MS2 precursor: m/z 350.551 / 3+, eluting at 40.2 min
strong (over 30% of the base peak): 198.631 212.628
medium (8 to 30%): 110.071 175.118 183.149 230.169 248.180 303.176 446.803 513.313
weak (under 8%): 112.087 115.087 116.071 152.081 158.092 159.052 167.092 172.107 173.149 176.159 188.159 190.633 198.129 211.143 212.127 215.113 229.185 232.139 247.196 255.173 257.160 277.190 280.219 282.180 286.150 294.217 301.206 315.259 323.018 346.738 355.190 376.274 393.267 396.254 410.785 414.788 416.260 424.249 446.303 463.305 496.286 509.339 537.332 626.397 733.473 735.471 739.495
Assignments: 175.12 -> y1+ +R; 232.14 -> y2+ +G; 303.18 -> y3+ +A; 416.26 -> y4+ +I; 513.31 -> y5+ +P; 257.16 -> y5++; 626.40 -> y6+ +I; 424.25 -> b1+ +[TMT6plex]-H[Carbamidomethyl]; 212.63 -> b1++; 537.33 -> b2+ +I; 158.09 -> y1-NH3+; 215.11 -> y2-NH3+; 286.15 -> y3-NH3+; 496.29 -> y5-NH3+; 396.25 -> a1+; 509.34 -> a2+; 183.15 -> internal-IP-CO; 211.14 -> internal-IP; 282.18 -> internal-PIA; 110.07 -> imm H; 112.09 -> imm R-NH3; 230.17 -> cleaved tag
Candidates:
- [TMT6plex]-H[Carbamidomethyl]IPIAGR, probability 0.90
Modifications: a TMT 6/10/11-plex tag on the N-terminus and carbamidomethylation on H1; Elemental formula: C44[13C]4H81N14[15N]O11; Theoretical neutral mass: 1048.6345 Da; Explained intensity: 58%; Bond coverage: 6 of 6

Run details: The sample is from Mus musculus. Sample conditions: material: CD4+ T cell blasts; extract: streptavidin affinity purification; mixed: p110δ-AviTag vs control pull-down, unstimulated vs TCR-stimulated. The protease here was trypsin. Setup: Q Exactive Plus, HCD.